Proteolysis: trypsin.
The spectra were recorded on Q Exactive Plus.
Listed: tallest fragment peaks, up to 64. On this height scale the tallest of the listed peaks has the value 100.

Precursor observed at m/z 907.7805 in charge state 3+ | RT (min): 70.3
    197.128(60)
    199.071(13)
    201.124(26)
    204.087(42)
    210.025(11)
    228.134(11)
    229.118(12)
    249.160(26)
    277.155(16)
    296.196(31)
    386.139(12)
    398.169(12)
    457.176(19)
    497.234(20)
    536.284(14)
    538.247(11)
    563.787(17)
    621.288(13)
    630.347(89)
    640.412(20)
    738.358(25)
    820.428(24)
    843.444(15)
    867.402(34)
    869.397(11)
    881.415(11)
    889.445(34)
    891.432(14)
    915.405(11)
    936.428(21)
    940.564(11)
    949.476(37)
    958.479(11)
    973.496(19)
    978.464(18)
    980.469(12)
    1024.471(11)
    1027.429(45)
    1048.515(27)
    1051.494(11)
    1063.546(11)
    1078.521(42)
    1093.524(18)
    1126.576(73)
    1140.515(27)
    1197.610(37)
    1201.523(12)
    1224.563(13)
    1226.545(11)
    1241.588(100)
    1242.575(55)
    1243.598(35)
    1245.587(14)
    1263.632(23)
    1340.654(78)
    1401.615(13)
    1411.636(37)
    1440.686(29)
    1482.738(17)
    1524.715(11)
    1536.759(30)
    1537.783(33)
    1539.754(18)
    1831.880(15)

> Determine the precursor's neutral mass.
2720.320 Da = 3 × (m/z − 1.00728).

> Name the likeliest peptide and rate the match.
ALVHDMAEC[+57.0215]IVGDIAPADNVPKEEK (confidence 99%)

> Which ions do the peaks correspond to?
[(398.17, "internal-PADN"), (497.23, "internal-PADNV"), (536.28, "b5+"), (563.79, "y10++"), (630.35, "y5+"), (738.36, "b7+"), (867.40, "b8+"), (958.48, "y8+"), (1027.43, "b9+"), (1093.52, "y20++"), (1126.58, "y10+"), (1140.52, "b10+"), (1197.61, "y11+"), (1411.64, "b13+"), (1482.74, "y14+"), (1524.72, "b14+")]